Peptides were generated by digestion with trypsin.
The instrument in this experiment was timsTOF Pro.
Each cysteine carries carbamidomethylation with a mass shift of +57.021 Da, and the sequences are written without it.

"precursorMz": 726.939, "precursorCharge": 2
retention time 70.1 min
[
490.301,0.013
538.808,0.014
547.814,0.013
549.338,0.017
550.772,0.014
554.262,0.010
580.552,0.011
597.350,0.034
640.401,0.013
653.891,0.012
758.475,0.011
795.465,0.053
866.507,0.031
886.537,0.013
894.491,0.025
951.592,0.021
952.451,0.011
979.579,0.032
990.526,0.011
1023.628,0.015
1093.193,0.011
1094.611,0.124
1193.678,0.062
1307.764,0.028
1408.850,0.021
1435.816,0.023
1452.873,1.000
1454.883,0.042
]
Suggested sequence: TVRPIEVAIDVLK
Match confidence: 99%
Calculated mass: 1451.8712 Da | Matched intensity: 85% | Backbone bonds with an ion: 7 of 12 | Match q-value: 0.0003 | Residues whose order the peaks leave open: T1-I5, E6-V7
Annotation: 490.301 is b9^2, 538.808 is b10-18^2, 547.814 is b10^2, 597.350 is b11^2, 640.401 is y6-18, 653.891 is b12^2, 795.465 is b7, 866.507 is b8, 886.537 is y8, 951.592 is a9, 979.579 is b9, 1094.611 is b10, 1193.678 is b11, 1452.873 is parent